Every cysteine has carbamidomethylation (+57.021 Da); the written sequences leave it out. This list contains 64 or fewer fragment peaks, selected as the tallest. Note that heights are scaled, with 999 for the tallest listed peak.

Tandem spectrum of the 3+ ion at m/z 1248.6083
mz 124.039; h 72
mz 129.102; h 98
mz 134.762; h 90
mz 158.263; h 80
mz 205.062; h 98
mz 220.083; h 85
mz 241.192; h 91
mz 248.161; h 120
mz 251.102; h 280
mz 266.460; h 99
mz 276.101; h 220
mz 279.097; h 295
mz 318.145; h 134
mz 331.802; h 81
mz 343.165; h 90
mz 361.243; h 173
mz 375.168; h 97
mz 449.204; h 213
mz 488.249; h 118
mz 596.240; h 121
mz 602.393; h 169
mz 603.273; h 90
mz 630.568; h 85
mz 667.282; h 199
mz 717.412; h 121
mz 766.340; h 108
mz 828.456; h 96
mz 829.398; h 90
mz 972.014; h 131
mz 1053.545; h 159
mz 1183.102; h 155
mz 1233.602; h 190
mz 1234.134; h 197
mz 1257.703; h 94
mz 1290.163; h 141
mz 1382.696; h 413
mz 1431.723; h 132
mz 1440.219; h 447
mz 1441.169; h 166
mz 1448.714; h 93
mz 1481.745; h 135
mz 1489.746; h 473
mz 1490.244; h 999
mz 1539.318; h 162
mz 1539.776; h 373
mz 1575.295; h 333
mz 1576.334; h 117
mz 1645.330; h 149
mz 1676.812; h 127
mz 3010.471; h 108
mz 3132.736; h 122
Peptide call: DYIGM[+15.9949]AVVDGQLTCVYN[+0.9840]LGDREAELQVDQILTK - 80% or DYIGM[+15.9949]AVVDGQLTCVYNLGDREAELQ[+0.9840]VDQILTK - 5%
These differ only in where the modification sits.
Neutral mass: 3742.803 Da
Peak labels for the leading candidate:
mz 124.039; h 72; label ?
mz 129.102; h 98; label y1-H2O
mz 134.762; h 90; label ?
mz 158.263; h 80; label ?
mz 205.062; h 98; label ?
mz 220.083; h 85; label ?
mz 241.192; h 91; label ?
mz 248.161; h 120; label y2
mz 251.102; h 280; label a2
mz 266.460; h 99; label ?
mz 276.101; h 220; label GM[+15.9949]A internal
mz 279.097; h 295; label b2
mz 318.145; h 134; label ?
mz 331.802; h 81; label ?
mz 343.165; h 90; label QVD internal
mz 361.243; h 173; label y3
mz 375.168; h 97; label LTC internal
mz 449.204; h 213; label b4
mz 488.249; h 118; label ?
mz 596.240; h 121; label b5
mz 602.393; h 169; label y5
mz 603.273; h 90; label ?
mz 630.568; h 85; label ?
mz 667.282; h 199; label b6
mz 717.412; h 121; label y6
mz 766.340; h 108; label b7
mz 828.456; h 96; label ?
mz 829.398; h 90; label ?
mz 972.014; h 131; label y17^2
mz 1053.545; h 159; label y18^2
mz 1183.102; h 155; label y20^2
mz 1233.602; h 190; label y21^2
mz 1234.134; h 197; label ?
mz 1257.703; h 94; label y11
mz 1290.163; h 141; label y22^2
mz 1382.696; h 413; label y24^2
mz 1431.723; h 132; label y25-NH3^2
mz 1440.219; h 447; label y25^2
mz 1441.169; h 166; label ?
mz 1448.714; h 93; label ?
mz 1481.745; h 135; label ?
mz 1489.746; h 473; label y26^2
mz 1490.244; h 999; label y26^2 M+1
mz 1539.318; h 162; label ?
mz 1539.776; h 373; label ?
mz 1575.295; h 333; label ?
mz 1576.334; h 117; label ?
mz 1645.330; h 149; label ?
mz 1676.812; h 127; label y30^2
mz 3010.471; h 108; label ?
mz 3132.736; h 122; label ?

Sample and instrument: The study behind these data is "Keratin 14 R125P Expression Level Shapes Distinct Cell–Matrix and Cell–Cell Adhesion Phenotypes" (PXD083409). This one is from Homo sapiens. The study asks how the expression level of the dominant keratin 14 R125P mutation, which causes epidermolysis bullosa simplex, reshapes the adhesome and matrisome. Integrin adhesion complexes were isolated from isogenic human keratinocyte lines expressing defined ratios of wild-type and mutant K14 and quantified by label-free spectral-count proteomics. Recorded for this sample: material: integrin adhesion complexes from keratinocytes; time: 72 h culture; extract: DTBP-crosslinked integrin adhesion complex isolation, in-gel trypsin digestion. The digest was prepared with trypsin. Acquisition was done on Q Exactive HF.